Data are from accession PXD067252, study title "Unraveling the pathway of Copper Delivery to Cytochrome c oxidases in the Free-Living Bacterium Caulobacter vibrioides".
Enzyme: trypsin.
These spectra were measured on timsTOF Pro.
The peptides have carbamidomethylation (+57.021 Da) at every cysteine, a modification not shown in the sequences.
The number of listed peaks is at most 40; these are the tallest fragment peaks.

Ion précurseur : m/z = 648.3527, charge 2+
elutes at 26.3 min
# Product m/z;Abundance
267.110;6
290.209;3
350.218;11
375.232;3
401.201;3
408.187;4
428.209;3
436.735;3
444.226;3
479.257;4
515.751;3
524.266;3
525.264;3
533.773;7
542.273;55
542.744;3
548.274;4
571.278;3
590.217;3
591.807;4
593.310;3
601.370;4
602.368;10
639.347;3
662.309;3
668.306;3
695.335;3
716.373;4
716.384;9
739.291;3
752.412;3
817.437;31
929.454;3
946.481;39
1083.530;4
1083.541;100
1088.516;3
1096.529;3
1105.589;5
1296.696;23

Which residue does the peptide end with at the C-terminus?
Arginine, symbol R.

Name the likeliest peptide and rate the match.
LVHETDLALER
Reliability: very strong

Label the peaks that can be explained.
267.110: HE internal; 350.218: b3; 401.201: TDLA internal; 479.257: b4; 542.273: y9^2+; 591.807: y10^2+; 601.370: y5; 639.347: precursor-H2O^2+; 695.335: b6; 716.384: y6; 817.437: y7; 929.454: y8-NH3; 946.481: y8; 1083.541: y9

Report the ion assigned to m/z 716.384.
The peak at m/z 716.384 is assigned to y6, which represents the last 6 residues (DLALER), charge 1+.

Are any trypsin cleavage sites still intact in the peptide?
Count: 0.

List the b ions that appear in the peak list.
b3, b4 and b6.

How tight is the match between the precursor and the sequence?
We calculate m/z 648.3513, so the error is +2.1 ppm.